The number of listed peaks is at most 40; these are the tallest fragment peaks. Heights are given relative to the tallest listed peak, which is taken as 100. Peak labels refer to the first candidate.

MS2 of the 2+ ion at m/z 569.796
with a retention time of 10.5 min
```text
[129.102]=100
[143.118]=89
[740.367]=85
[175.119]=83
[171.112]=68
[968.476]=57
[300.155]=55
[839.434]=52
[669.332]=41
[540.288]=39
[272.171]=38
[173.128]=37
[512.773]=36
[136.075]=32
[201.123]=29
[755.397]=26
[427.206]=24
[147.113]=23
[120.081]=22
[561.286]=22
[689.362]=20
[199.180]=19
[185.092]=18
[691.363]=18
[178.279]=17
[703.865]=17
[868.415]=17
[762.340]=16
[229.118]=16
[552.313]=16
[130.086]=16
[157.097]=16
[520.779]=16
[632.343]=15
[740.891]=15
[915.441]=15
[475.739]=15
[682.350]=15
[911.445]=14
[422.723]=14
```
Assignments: {"143.118": "a2", "171.112": "b2", "175.119": "y1", "201.123": "int VE-CO", "229.118": "int VE", "300.155": "b3", "427.206": "y3", "475.739": "y8-H2O^2", "540.288": "y4", "561.286": "precursor-NH3^2", "669.332": "y5", "740.367": "y6", "839.434": "y7", "968.476": "y8"}
Interpretation: AVEVAELHDR (almost certain, 99%)
Formula: C48H79N15O17
Monoisotopic mass: 1137.5778 Da
Explained intensity: 53%
Neutral mass: 1137.577 Da
Stretches of unproven order: A1-V2, H8-D9

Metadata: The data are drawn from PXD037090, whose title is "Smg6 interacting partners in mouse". The sample was sourced from Mus musculus. Adult mouse testis lysate in nondenaturing buffer; IP with anti-SMG6, anti-SMG7 or rabbit IgG on Dynabeads Protein G; washed; nanoLC (C18, 30 min gradient) Orbitrap MS with HCD data-dependent acquisition. Sample details: material: chromatoid body from testis; genotype: Smg6 germ-cell conditional knockout (Ngn3-Cre); extract: DDX4 immunoprecipitation (chromatoid body isolation). The protein sample was treated with trypsin for digestion. Peptides were fragmented with HCD and the spectra were recorded on LTQ Orbitrap Elite.